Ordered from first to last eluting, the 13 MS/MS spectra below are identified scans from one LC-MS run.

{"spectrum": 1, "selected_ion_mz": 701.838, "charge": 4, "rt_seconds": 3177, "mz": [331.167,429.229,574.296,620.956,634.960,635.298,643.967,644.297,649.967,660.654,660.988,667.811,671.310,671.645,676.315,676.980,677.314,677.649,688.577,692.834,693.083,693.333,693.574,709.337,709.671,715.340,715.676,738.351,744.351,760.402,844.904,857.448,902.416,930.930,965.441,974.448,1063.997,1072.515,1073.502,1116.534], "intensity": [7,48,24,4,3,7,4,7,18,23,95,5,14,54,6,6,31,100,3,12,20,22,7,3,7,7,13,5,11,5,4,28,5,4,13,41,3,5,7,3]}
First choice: VRASSDGEGTMSRPASVDGSPVSPSTNR
Confidence: probable, 90%
Molecular formula: C111H186N38O45S
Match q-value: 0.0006
Residues the ladder does not order: V1-R13, P14-V17, P24-R28
Ions assigned: 331.167 y6^2, 429.229 y8^2, 574.296 y5, 620.956 b19^3, 644.297 y6-NH3, 649.967 b20^3, 667.811 b13^2, 715.340 b22^3, 715.676 b22^3+i, 744.351 b23^3, 760.402 y7, 844.904 b17^2, 857.448 y8, 902.416 b18^2, 930.930 b19^2, 965.441 b20-H2O^2, 974.448 b20^2, 1063.997 b22-NH3^2, 1072.515 b22^2, 1116.534 y11

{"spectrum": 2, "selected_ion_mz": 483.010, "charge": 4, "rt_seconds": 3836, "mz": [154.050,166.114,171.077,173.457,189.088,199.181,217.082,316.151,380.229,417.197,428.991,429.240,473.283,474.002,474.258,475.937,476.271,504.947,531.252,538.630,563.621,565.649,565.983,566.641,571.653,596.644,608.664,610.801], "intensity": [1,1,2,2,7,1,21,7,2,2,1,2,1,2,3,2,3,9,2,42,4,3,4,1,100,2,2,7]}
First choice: SEVTSPIQRGDVTIDRR
Confidence: probable, 90%
Molecular formula: C79H137N27O29
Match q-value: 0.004
Residues the ladder does not order: S1-E2, P6-D11, V12-D15
Ions assigned: 166.114 y2^2, 189.088 a2, 217.082 b2, 316.151 b3, 380.229 y6^2, 417.197 b4, 428.991 y15^4, 429.240 y15^4+i, 475.937 y12^3, 476.271 y12^3+i, 504.947 y13^3, 538.630 y14^3, 571.653 y15^3

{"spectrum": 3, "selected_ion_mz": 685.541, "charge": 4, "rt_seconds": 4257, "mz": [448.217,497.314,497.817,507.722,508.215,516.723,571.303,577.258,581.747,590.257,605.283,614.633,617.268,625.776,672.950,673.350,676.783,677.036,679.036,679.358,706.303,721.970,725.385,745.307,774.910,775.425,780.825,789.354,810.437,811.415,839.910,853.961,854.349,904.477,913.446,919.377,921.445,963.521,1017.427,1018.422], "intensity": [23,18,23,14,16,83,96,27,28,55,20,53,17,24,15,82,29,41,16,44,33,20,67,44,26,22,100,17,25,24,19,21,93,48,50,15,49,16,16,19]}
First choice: FRDPGSENEFADDEHSTVEESEGR
Confidence: probable, 90%
Molecular formula: C112H163N33O48
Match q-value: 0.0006
Residues the ladder does not order: F1-E7, N8-E9, D12-V18, S21-R24
Ions assigned: 448.217 y4, 507.722 b9-H2O^2, 508.215 b9-NH3^2, 516.723 b9^2, 577.258 y5, 581.747 b10-NH3^2, 590.257 b10^2, 617.268 b11-NH3^2, 625.776 b11^2, 706.303 y6, 745.307 y13^2, 780.825 y14^2, 789.354 b7, 1017.427 b18^2

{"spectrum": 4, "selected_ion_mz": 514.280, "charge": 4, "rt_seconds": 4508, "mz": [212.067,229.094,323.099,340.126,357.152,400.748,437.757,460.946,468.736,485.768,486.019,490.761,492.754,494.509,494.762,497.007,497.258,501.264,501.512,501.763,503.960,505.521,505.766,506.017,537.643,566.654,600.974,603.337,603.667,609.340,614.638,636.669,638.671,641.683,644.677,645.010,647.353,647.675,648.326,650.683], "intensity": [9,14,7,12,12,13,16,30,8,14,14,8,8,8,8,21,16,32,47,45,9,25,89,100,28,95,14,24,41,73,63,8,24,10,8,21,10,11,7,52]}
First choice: NNQSTEVPRLDSVKPLEK
Confidence: probable, 90%
Molecular formula: C87H148N26O31
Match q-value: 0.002
Residues the ladder does not order: V7-D11, S12-E17
Ions assigned: 212.067 b2-NH3, 229.094 b2, 340.126 b3-NH3, 357.152 b3, 400.748 y7^2, 460.946 y12^3, 485.768 y17^4, 486.019 y17^4+i, 503.960 y13^3, 537.643 y14^3, 566.654 y15^3, 609.340 y16^3, 636.669 b17^3, 647.353 y17^3

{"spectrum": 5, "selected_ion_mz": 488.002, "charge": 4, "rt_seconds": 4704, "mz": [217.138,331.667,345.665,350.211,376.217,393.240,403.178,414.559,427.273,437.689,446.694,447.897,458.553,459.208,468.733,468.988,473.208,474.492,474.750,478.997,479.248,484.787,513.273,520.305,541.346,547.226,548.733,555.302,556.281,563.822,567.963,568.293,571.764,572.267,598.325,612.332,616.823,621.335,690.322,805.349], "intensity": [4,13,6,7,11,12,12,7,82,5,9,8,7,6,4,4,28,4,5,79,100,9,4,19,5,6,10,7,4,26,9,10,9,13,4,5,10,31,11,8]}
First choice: EGSHSPLDSADVRVQVPR
Confidence: probable, 90%
Molecular formula: C81H133N27O29
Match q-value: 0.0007
Residues the ladder does not order: E1-L7, V12-R18
Ions assigned: 345.665 b7-H2O^2, 376.217 y10^3, 403.178 b8-H2O^2, 414.559 y11^3, 427.273 y7^2, 446.694 b9-H2O^2, 484.787 y8^2, 520.305 y9^2, 548.733 b11^2, 563.822 y10^2, 612.332 y11-H2O^2, 621.335 y11^2, 690.322 b7-H2O, 805.349 b8-H2O

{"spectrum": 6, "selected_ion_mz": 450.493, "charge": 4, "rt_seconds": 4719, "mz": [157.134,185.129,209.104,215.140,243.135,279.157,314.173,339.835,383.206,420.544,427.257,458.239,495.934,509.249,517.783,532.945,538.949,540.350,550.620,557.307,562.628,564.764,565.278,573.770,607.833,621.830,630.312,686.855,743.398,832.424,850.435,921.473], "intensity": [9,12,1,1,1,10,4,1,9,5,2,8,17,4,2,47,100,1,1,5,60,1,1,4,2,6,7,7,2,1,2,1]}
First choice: LAELLLEHDAHPNAAGK
Confidence: secure, 99%
Molecular formula: C79H127N23O25
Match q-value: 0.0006
Residues the ladder does not order: H8-D9, A10-H11, P12-K17
Ions assigned: 157.134 a2, 185.129 b2, 209.104 int AH, 215.140 int EL-CO, 243.135 int EL, 279.157 y6^2, 314.173 b3, 339.835 y10^3, 383.206 y8^2, 420.544 y12^3, 427.257 b4, 458.239 y13^3, 495.934 y14^3, 509.249 y10^2, 517.783 b9^2, 538.949 y15^3, 557.307 y6, 562.628 y16^3, 564.764 y11-H2O^2, 573.770 y11^2, 621.830 b11^2, 630.312 y12^2, 686.855 y13^2, 743.398 y14^2

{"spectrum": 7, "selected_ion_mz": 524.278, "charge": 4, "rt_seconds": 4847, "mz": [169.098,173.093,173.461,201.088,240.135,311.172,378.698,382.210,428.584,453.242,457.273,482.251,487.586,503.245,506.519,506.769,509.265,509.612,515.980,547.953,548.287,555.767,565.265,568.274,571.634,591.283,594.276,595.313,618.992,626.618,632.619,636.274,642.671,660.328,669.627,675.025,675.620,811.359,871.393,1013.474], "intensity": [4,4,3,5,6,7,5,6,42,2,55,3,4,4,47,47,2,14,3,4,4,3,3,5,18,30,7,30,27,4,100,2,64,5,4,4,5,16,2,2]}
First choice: APAAAADAGDVRDPARFPGLR
Confidence: probable, 90%
Molecular formula: C90H144N30O28
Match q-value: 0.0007
Residues the ladder does not order: A8-D10, V11-D13, P14-R21
Ions assigned: 169.098 b2, 240.135 b3, 311.172 b4, 382.210 b5, 428.584 y11^3, 453.242 b6, 457.273 y8^2, 506.519 y20^4, 506.769 y20^4+i, 509.612 y14^3, 547.953 y15^3, 548.287 y15^3+i, 568.274 b7, 571.634 y16^3, 591.283 b13^2, 595.313 y17^3, 618.992 y18^3, 642.671 y19^3, 675.025 y20^3, 811.359 b10

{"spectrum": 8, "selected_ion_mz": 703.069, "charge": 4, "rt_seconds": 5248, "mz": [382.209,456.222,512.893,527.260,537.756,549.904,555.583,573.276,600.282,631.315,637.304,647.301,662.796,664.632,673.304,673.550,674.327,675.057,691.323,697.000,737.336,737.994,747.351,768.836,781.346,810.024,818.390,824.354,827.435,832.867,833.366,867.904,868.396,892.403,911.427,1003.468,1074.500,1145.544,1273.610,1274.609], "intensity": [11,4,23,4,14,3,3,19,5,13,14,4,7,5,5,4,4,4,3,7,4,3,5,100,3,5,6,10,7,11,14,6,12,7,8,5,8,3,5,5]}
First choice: GGPGLSMFAGQAAQPDPC(+57.02)SDENGHPRR
Confidence: probable, 90%
Molecular formula: C115H177N39O40S2
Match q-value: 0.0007
Residues the ladder does not order: G1-L5, S6-M7, G10-Q11, P15-D16, P17-R27
Ions assigned: 382.209 b5, 512.893 y13^3, 555.583 y14^3, 600.282 b7, 662.796 y11^2, 664.632 y18^3, 737.336 y20^3, 747.351 b8, 768.836 y13^2, 810.024 y22^3, 818.390 b9, 824.354 y14-NH3^2, 832.867 y14^2, 833.366 y14^2+i, 1003.468 b11, 1074.500 b12, 1145.544 b13, 1273.610 b14, 1274.609 b14+i

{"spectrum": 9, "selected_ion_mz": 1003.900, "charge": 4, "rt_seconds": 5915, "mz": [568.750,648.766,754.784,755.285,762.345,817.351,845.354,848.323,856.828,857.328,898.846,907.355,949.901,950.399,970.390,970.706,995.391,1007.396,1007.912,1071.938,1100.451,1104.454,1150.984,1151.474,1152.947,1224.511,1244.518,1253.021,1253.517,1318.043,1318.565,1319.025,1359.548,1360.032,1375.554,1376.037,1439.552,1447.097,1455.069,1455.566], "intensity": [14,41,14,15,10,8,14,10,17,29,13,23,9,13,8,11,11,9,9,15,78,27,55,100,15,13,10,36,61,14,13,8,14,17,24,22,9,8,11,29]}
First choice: GRC(+57.02)VENEC(+57.02)VC(+57.02)DEGFTGEDC(+57.02)SELIC(+57.02)PNDC(+57.02)FDRGR
Confidence: probable, 90%
Molecular formula: C157H242N50O62S6
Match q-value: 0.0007
Residues the ladder does not order: G1-E7, C8-V9, C10-E12, E17-D18, C19-I23, P25-R33
Ions assigned: 568.750 y9^2, 648.766 y10^2, 754.784 b12^2, 755.285 b12^2+i, 845.354 b7, 848.323 b14-NH3^2, 856.828 b14^2, 857.328 b14^2+i, 898.846 b15-NH3^2, 907.355 b15^2, 949.901 y15^2, 950.399 y15^2+i, 970.390 y24^3, 1071.938 y17^2, 1100.451 y18^2, 1104.454 b9, 1150.984 y19^2, 1224.511 y20^2, 1244.518 y21-NH3^2, 1253.021 y21^2, 1253.517 y21^2+i, 1455.069 y24^2, 1455.566 y24^2+i

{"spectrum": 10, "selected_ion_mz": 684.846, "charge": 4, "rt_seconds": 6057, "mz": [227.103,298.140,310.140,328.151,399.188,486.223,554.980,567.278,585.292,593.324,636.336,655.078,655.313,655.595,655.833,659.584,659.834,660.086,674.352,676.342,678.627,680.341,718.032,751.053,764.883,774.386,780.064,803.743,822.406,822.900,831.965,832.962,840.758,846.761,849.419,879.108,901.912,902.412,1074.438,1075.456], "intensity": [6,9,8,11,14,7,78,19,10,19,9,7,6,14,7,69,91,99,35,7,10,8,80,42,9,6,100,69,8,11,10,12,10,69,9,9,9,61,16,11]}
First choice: TPEASVMNEDPISNLC(+57.02)RPPLRSPR
Confidence: probable, 90%
Molecular formula: C114H190N36O38S2
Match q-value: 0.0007
Residues the ladder does not order: P11-S22, P23-R24
Ions assigned: 227.103 int PE, 298.140 int PEA, 310.140 b3-H2O, 328.151 b3, 399.188 b4, 486.223 b5, 554.980 y14^3, 567.278 b6-H2O, 585.292 b6, 593.324 y15^3, 636.336 y16^3, 659.584 y23^4, 659.834 y23^4+i, 660.086 y23^4+2i, 674.352 y17^3, 680.341 prec-H2O^4, 718.032 y18^3, 751.053 y19^3, 780.064 y20^3, 803.743 y21^3, 822.406 b22^3, 831.965 y14^2, 846.761 y22^3, 879.108 y23^3, 1074.438 b10

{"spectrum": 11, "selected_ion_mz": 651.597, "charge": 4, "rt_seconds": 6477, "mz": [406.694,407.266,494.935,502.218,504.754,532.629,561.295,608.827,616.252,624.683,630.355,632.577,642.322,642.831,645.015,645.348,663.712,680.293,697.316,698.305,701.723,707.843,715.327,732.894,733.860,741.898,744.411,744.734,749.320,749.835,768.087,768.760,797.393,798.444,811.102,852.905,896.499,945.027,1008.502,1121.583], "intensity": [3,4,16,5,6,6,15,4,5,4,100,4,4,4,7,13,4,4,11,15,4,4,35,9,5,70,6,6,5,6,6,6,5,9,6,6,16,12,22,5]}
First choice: ATEAENVPPVIPTPHHYLLSVYR
Confidence: probable, 90%
Molecular formula: C120H183N31O34
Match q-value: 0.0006
Residues the ladder does not order: A1-T2, P9-V10, P12-R23
Ions assigned: 407.266 int PPVI, 494.935 y12^3, 502.218 b5, 532.629 y13^3, 616.252 b6, 630.355 y16^3, 697.316 b7-H2O, 698.305 b7-NH3, 715.327 b7, 732.894 y12-H2O^2, 741.898 y12^2, 744.411 y19^3, 768.087 y20^3, 798.444 y13^2, 811.102 y21^3, 896.499 y15^2, 945.027 y16^2, 1008.502 b10, 1121.583 b11

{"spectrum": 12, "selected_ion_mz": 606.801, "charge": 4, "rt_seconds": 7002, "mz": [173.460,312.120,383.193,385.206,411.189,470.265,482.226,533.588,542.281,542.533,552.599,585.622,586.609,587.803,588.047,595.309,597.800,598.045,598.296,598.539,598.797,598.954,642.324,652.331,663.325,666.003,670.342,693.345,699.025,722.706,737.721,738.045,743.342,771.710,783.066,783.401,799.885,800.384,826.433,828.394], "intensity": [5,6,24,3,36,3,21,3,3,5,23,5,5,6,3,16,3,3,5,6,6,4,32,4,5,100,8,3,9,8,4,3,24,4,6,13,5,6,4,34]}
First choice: EEAVALGVGLC(+57.02)NNGFMHHVLEK
Confidence: probable, 90%
Molecular formula: C105H166N30O32S2
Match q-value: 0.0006
Residues the ladder does not order: L6-G7, N12-K22
Ions assigned: 312.120 b3-H2O, 411.189 b4-H2O, 482.226 b5-H2O, 533.588 y13^3, 542.281 y20^4, 542.533 y20^4+i, 552.599 y14^3, 585.622 y15^3, 595.309 b6-H2O, 642.324 y17^3, 652.331 b7-H2O, 663.325 y11^2, 666.003 y18^3, 670.342 b7, 699.025 y19^3, 722.706 y20^3, 743.342 y12^2, 799.885 y13^2, 800.384 y13^2+i, 826.433 b9, 828.394 y14^2

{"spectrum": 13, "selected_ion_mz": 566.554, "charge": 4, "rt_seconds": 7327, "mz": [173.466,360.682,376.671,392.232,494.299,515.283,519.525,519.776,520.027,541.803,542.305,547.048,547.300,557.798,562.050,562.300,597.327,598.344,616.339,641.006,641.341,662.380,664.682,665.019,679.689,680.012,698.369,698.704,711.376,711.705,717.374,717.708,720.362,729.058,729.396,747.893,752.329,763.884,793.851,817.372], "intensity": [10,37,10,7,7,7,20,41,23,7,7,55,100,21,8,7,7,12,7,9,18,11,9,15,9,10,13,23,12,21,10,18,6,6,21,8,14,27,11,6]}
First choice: LGTAMSHEIQLVAEGAPKWPK
Confidence: probable, 90%
Molecular formula: C102H163N27O29S
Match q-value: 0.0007
Residues the ladder does not order: S6-I9, V12-E14, G15-K21
Ions assigned: 392.232 y7^2, 541.803 y10^2, 542.305 y10^2+i, 562.050 prec-H2O^4, 562.300 prec-NH3^4, 597.327 y16^3, 598.344 y11^2, 641.006 y17^3, 641.341 y17^3+i, 662.380 y12^2, 664.682 y18^3, 665.019 y18^3+i, 698.369 y19^3, 698.704 y19^3+i, 717.374 y20^3, 717.708 y20^3+i

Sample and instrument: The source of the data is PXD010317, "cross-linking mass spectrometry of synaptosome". The sample was obtained from Mus musculus. Experimental condition: run type: fraction series; strain: C57BL/6; material: cerebellum; extract: synaptosome fraction; treatment: DSSO cross-linking; fraction: SCX fraction 18. Protease: trypsin. Measured on LTQ Orbitrap Elite (CID).